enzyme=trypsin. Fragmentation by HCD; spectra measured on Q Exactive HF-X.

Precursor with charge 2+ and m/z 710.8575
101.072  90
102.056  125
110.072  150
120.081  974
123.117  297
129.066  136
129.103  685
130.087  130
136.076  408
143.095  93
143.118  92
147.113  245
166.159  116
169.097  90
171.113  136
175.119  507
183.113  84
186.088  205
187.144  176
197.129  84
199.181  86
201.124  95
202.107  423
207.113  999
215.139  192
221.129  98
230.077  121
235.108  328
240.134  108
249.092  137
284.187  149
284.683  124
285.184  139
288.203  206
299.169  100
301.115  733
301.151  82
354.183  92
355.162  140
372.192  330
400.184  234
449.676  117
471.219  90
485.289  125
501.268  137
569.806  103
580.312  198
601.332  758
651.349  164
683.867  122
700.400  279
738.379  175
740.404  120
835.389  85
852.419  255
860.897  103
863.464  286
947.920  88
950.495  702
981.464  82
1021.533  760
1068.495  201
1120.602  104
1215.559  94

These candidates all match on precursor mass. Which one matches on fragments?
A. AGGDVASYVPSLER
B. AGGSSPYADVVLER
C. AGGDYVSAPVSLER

A
Looking at matched b and y ions, we get 12 for A, 3 for B and 6 for C.

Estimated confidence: 99%
Annotation:
101.07  a2
102.06  imm E
129.07  b2
136.08  imm Y
175.12  y1
186.09  b3
230.08  int. GGD
301.12  b4
400.18  b5
471.22  b6
601.33  y5
700.40  y6
863.46  y7
950.50  y8
1021.53  y9
1120.60  y10
Probable second peptide in the scan: M[+15.9949]TFNSM[+15.9949]ATFSENSAYELR, 3+, precursor 710.97. Ions: b2 249.09, y2 288.20, y4 580.31, y5 651.35, y6 738.38, y7 852.42, y8 981.46, y9 1068.50, y10 1215.56